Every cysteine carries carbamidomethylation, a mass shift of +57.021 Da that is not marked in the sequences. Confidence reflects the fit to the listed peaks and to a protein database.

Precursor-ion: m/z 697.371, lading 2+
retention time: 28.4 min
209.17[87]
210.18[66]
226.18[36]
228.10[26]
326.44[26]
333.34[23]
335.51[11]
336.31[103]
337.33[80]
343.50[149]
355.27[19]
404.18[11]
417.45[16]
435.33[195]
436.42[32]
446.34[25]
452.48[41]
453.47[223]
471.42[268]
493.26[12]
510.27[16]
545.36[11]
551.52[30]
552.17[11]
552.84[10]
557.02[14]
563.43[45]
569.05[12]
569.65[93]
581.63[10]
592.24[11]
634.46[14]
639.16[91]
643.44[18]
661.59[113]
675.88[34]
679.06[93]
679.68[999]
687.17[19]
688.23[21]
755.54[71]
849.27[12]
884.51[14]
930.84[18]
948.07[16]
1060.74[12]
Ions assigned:
333.34 → y3
446.34 → y4
755.54 → y7
639.16 → b6
Assignment: [-17.0265]-QVANNEPIVLGEK, 90%
Mods: cyclisation to pyroglutamate on the N-terminus | Formula: C61H100N16O21 | Theoretical neutral mass: 1392.7249 Da | Bonds covered: 3 of 12 | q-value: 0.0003 | Precursor neutral mass: 1392.727 Da | Order not fixed by the main ion series: Q1-E6, P7-V9, G11-K13

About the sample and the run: Species listed for the study: Acetobacterium wieringae and Anaerotignum neopropionicum DSM 3847. The enzyme used for digestion was trypsin. For these measurements the instrument was LTQ Orbitrap and fragmentation was done by CID. Fragment tolerance: 0.5 m/z.